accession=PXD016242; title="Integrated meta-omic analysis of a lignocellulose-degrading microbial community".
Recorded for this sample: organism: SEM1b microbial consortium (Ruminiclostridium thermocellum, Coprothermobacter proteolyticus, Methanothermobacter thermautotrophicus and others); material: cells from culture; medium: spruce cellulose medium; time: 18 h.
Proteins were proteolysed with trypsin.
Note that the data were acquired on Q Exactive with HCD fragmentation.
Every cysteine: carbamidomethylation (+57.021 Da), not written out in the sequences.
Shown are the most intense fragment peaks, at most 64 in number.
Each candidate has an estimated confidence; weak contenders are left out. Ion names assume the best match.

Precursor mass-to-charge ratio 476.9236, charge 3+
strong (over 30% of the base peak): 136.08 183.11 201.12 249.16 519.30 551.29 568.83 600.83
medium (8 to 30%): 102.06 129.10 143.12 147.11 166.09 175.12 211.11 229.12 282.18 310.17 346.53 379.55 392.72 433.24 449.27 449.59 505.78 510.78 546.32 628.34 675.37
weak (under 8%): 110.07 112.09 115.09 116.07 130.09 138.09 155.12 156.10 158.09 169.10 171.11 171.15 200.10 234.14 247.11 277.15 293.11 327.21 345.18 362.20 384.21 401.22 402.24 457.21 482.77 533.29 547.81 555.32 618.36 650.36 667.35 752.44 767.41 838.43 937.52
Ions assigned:
m/z 175.12: y1
m/z 402.24: y3
m/z 628.34: y5
m/z 392.72: y6(2+)
m/z 449.27: y7(2+)
m/z 551.29: y9(2+)
m/z 600.83: y10(2+)
m/z 650.36: y11(2+)
m/z 229.12: b2
m/z 401.22: b7(2+)
m/z 158.09: y1-NH3
m/z 767.41: y6-NH3
m/z 384.21: y6-NH3(2+)
m/z 937.52: y8-NH3
m/z 519.30: y9-CH4SO(2+)
m/z 568.83: y10-CH4SO(2+)
m/z 618.36: y11-CH4SO(2+)
m/z 211.11: b2-H2O
m/z 310.17: b3-H2O
m/z 457.21: b4-H2O
m/z 102.06: a1
m/z 201.12: a2
m/z 327.21: internal GIR
m/z 112.09: R-NH3 immonium
Call: EVVM[Oxidation]GIRPENIR, 0.99
PTMs: oxidation on M4
Protein: ABC transporter related protein (Cthe_1862, A3DGK4)
Location: 282-293
Taxon: Acetivibrio thermocellus
Residues the ladder does not order: M4-G5, P8-E9, N10-I11